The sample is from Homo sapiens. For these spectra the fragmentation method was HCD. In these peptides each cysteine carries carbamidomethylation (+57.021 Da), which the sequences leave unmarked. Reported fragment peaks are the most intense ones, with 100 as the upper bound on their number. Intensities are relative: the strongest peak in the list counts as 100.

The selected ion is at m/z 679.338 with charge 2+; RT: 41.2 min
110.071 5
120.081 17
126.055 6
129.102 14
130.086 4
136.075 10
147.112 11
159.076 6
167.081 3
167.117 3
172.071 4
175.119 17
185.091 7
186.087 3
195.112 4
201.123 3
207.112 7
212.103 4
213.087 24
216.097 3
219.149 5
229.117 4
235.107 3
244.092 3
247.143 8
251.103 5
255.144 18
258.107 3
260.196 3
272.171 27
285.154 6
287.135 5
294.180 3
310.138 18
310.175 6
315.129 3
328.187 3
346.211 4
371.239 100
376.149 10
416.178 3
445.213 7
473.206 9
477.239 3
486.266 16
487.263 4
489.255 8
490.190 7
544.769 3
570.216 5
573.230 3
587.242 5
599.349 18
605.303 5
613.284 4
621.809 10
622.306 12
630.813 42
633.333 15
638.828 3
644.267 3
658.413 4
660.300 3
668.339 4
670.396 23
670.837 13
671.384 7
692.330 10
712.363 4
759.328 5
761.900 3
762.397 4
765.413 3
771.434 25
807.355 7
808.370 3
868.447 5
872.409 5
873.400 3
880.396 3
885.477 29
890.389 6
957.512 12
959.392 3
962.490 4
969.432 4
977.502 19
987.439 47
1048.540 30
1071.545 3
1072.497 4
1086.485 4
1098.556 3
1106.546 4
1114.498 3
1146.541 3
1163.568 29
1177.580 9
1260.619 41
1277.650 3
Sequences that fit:
- PPDYNTALDVPR (0.99)
Modified residues: none | Formula: C60H92N16O20 | Calculated mass: 1356.6674 Da | Share of listed intensity explained: 62% | Cleavages seen: 10 of 11 | From protein: Exostosin-2 (EXT2, Q93063) | Residues: 196-207 | Protein's organism: Homo sapiens | Neutral mass: 1356.661 Da
Ion assignments: Imm-Y at 136.075 | a2 at 167.117 | y1 at 175.119 | internal-PD-CO at 185.091 | b2 at 195.112 | internal-LD-CO at 201.123 | internal-PD at 213.087 | internal-NT at 216.097 | internal-LD at 229.117 | y2-NH3 at 255.144 | y2 at 272.171 | internal-NTA at 287.135 | b3 at 310.138 | internal-LDV at 328.187 | y3 at 371.239 | internal-PDY at 376.149 | b4 at 473.206 | y4 at 486.266 | internal-PDYN at 490.190 | b5-NH3 at 570.216 | b5 at 587.242 | y5 at 599.349 | y11-H2O++ at 621.809 | y11-NH3++ at 622.306 | y11++ at 630.813 | b7 at 759.328 | y7 at 771.434 | y8-NH3 at 868.447 | b8 at 872.409 | y8 at 885.477 | b9-H2O at 969.432 | b9 at 987.439 | y9 at 1048.540 | y10-NH3 at 1146.541 | y10 at 1163.568 | y11 at 1260.619